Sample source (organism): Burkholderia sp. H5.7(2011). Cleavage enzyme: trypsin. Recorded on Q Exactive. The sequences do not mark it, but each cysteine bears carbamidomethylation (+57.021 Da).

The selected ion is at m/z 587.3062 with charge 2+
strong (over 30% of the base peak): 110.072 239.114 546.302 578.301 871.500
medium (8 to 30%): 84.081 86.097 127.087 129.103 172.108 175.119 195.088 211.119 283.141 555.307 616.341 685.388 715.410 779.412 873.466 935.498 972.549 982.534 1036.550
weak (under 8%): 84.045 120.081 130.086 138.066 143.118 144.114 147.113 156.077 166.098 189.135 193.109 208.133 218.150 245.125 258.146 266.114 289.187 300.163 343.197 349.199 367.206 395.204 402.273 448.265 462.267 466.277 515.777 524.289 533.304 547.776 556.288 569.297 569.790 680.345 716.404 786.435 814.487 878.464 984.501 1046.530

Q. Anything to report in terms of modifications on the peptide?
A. Yes. On the peptide: oxidation on M6.

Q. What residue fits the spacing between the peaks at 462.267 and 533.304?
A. Peak-to-peak difference 71.037; matches alanine (A), residue mass 71.037.

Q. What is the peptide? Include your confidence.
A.
1. HTGVVM[+15.9949]ASLSR	99%

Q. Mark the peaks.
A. 86.097 Imm-L/I, 110.072 Imm-H, 175.119 y1, 211.119 a2, 239.114 b2, 245.125 y2-NH3, 258.146 internal TGV, 395.204 b4, 462.267 y4, 533.304 y5, 555.307 precursor-CH4SO^2, 578.301 precursor-H2O^2, 616.341 y6-CH4SO, 680.345 y6, 715.410 y7-CH4SO, 779.412 y7, 871.500 y9-CH4SO, 935.498 y9, 972.549 y10-CH4SO, 1036.550 y10

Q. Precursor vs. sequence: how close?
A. Theoretical m/z 587.3059; mass error +0.6 ppm.